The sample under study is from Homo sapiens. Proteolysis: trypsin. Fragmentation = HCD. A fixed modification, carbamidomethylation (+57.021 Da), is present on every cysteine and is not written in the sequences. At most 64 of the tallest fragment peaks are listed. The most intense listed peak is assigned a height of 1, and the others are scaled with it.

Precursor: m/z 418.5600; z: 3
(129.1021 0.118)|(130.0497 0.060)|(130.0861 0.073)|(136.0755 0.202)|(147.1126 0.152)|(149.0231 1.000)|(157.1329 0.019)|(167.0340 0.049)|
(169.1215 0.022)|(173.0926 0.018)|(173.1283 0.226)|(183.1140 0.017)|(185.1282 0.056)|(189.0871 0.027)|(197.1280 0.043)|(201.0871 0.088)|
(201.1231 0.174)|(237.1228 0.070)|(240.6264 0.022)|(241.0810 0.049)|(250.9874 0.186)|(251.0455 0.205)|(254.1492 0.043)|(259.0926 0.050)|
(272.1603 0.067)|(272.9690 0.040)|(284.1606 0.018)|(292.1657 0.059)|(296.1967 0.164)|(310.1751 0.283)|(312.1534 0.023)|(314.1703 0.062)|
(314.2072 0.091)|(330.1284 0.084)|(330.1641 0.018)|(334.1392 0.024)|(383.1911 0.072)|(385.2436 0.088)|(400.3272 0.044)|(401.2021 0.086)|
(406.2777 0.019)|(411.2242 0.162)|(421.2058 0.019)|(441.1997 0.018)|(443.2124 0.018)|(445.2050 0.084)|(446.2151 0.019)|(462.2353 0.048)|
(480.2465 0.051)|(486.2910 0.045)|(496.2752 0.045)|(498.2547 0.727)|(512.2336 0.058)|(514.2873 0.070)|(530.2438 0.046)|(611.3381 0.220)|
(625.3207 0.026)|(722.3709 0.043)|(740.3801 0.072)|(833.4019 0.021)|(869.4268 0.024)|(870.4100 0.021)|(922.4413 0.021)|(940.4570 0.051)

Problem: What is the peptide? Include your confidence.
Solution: LSLAEELSTYK
Match probability: 0.99

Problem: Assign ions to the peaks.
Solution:
| m/z | ion |
|---|---|
| 129.1021 | y1-H2O |
| 130.0861 | y1-NH3 |
| 136.0755 | immonium Y |
| 147.1126 | y1 |
| 157.1329 | int(LA-CO) |
| 173.0926 | int(AE-CO) |
| 173.1283 | a2 |
| 183.1140 | b2-H2O |
| 185.1282 | int(LA) |
| 189.0871 | int(ST) |
| 201.0871 | int(AE) |
| 201.1231 | b2 |
| 240.6264 | y4-H2O++ |
| 241.0810 | int(EE-H2O) |
| 254.1492 | int(SLA-H2O) |
| 259.0926 | int(EE) |
| 272.1603 | int(SLA) |
| 292.1657 | y2-H2O |
| 296.1967 | b3-H2O |
| 310.1751 | y2 |
| 312.1534 | int(ELS-H2O) |
| 314.1703 | int(LAE) |
| 314.2072 | b3 |
| 330.1284 | int(AEE) |
| 330.1641 | int(ELS) |
| 385.2436 | b4 |
| 401.2021 | int(SLAE) |
| 411.2242 | y3 |
| 443.2124 | int(LAEE) |
| 480.2465 | y4-H2O |
| 486.2910 | a5 |
| 496.2752 | b5-H2O |
| 498.2547 | y4 |
| 514.2873 | b5 |
| 611.3381 | y5 |
| 625.3207 | b6-H2O |
| 722.3709 | y6-H2O |
| 740.3801 | y6 |
| 869.4268 | y7 |
| 922.4413 | y8-H2O |
| 940.4570 | y8 |